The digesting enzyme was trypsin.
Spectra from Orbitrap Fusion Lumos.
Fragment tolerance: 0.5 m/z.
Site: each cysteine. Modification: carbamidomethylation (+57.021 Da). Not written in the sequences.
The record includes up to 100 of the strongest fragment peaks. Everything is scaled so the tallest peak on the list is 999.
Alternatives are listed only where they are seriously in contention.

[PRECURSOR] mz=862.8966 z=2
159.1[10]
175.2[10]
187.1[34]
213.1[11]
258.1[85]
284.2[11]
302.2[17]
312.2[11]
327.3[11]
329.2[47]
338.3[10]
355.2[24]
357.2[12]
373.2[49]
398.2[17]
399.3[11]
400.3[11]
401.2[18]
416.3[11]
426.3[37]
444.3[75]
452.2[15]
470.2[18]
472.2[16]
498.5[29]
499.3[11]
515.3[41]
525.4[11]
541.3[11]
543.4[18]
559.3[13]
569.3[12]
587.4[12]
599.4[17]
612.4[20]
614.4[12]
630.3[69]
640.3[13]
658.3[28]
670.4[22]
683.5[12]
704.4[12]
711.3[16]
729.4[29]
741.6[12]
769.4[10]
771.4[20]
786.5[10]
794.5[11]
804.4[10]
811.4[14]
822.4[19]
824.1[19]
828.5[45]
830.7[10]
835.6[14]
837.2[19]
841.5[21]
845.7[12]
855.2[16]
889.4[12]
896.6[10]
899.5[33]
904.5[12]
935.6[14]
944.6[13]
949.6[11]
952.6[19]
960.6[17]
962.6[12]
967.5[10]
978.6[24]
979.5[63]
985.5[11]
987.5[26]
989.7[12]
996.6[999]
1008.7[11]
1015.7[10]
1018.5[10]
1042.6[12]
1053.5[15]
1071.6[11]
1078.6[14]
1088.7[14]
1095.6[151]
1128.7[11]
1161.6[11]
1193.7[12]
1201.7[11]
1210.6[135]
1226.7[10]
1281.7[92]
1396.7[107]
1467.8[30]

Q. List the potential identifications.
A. DAAADADVPAGTAFNYR [high]

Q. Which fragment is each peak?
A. b2 = 187.1, b3 = 258.1, b4 = 329.2, b5-H2O = 426.3, b5 = 444.3, b6 = 515.3, b7 = 630.3, y5 = 670.4, b8 = 729.4, y7 = 828.5, y8 = 899.5, y9-H2O = 978.6, y9-NH3 = 979.5, y9 = 996.6, y10 = 1095.6, y11 = 1210.6, y12 = 1281.7, y13 = 1396.7, y14 = 1467.8

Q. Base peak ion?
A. m/z 996.6 = y9; the last 9 residues (PAGTAFNYR), charge 1+.

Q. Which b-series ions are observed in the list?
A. b2, b3, b4, b5, b6, b7 and b8.

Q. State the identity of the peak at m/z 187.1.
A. m/z 187.1 is due to b2, that is, the first 2 residues (DA), charge 1+.